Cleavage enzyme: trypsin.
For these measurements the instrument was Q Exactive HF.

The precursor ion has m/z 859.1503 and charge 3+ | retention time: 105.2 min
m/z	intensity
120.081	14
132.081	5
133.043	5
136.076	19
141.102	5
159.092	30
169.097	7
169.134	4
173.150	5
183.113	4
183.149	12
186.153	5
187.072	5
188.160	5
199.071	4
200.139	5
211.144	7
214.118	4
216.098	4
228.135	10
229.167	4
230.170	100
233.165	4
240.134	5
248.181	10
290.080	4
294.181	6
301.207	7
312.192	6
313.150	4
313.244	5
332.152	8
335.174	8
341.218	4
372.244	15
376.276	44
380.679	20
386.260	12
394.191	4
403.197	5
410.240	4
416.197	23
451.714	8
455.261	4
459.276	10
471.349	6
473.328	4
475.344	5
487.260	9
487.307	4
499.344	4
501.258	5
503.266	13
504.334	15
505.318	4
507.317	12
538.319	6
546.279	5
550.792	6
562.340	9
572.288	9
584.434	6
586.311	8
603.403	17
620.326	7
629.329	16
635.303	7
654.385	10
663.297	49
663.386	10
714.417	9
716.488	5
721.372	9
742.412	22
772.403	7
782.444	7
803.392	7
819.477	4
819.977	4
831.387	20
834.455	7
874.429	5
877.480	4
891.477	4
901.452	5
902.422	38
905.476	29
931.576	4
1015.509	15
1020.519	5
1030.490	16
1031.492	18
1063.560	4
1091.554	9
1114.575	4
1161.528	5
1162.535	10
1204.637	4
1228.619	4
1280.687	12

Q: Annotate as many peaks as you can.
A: 376.276 y1 | 504.334 y2 | 603.403 y3 | 716.488 y4 | 931.576 y6 | 301.207 b1 | 372.244 b2 | 629.329 b4 | 742.412 b5 | 905.476 b6 | 1091.554 b7 | 1204.637 b8 | 487.307 y2-NH3 | 714.417 a5 | 877.480 a6 | 1063.560 a7 | 294.181 int(PLT-H2O) | 312.192 int(PLT) | 341.218 int(QIV) | 133.043 Imm-C(cam) | 136.076 Imm-Y | 159.092 Imm-W | 230.170 tag ion

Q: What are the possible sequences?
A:
1) (+229.16)-AAPC(+57.02)IYWLPLTESQIVQK(+229.16) - 99%

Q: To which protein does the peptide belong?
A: Apoptotic chromatin condensation inducer in the nucleus (Acin1, Q9JIX8), residues 1219 to 1236.

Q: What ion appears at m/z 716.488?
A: m/z 716.488 is labelled y4, which refers to the last 4 residues (IVQK), charge 1+.

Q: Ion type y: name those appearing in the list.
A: y1, y2, y3, y4 and y6.

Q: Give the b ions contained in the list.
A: b1, b2, b4, b5, b6, b7 and b8.